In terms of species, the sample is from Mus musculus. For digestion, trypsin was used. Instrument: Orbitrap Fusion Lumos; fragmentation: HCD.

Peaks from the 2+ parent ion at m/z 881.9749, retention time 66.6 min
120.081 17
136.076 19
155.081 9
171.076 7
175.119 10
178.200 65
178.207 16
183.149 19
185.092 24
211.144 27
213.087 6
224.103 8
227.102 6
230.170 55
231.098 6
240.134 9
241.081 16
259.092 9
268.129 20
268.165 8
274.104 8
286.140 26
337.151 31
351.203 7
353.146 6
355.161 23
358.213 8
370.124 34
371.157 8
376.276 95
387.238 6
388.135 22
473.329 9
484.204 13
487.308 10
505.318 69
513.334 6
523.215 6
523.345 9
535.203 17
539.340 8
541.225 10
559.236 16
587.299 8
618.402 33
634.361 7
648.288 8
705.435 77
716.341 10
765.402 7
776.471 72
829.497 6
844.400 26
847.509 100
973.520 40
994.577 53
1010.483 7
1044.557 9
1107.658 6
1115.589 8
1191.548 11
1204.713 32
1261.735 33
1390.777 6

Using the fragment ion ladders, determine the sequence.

From precursor m/z 881.9749 and charge 2+, the neutral mass comes to 1761.935 Da.

y ladder as read from the C-terminus, with water plus a proton (19.018) as the base:
y1 376.276: +357.258 = K(+229.16)
y2 505.318: +129.042 = E
y3 618.402: +113.084 = L/I
y4 705.435: +87.033 = S
y5 776.471: +71.036 = A
y6 847.509: +71.038 = A
y7 994.577: +147.068 = F
y8 1107.658: +113.081 = L/I
y9 1204.713: +97.055 = P
y10 1261.735: +57.022 = G
y11 1390.777: +129.042 = E
From the final y ion to the full peptide (MH+): 372.17 = a mass that would fit W + W

In the b series, reading runs from the N-terminus and begins at a proton (1.007):
b2 185.092: +184.085 = a gap that fits P + S (order open)
b3 286.140: +101.048 = T
b 559.236: +273.096 = a gap that fits C(+57.02) + L/I, or S + W (order open)

From b 286.140, y 1390.777 and the neutral mass: 87.03 = S

That gives <gap 184.085>TSEGPLFAASLEK[+229.1629]; these steps do not settle the rest. Read L as L or I.

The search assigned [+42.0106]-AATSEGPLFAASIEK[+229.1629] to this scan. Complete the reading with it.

[+42.0106]-AA weighs 184.085, for the gap of 184.085.
The peptide's calculated mass is 1761.935 Da.

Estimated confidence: 0.99
Peak annotations: [(847.509, "y6"), (376.276, "y1"), (705.435, "y4"), (776.471, "y5"), (505.318, "y2"), (230.170, "cleaved tag"), (994.577, "y7"), (1261.735, "y10"), (618.402, "y3"), (1204.713, "y9"), (211.144, "internal-PL"), (286.140, "b3"), (185.092, "b2"), (355.161, "b4-18"), (268.129, "b3-18"), (183.149, "internal-PL-28"), (120.081, "F immonium"), (559.236, "b6"), (484.204, "b5-18"), (487.308, "y2-18"), (541.225, "b6-18"), (155.081, "internal-GP"), (358.213, "internal-PLF"), (371.157, "internal-SEGP"), (268.165, "internal-GPL"), (274.104, "internal-SEG"), (1107.658, "y8"), (1390.777, "y11"), (829.497, "y6-18")]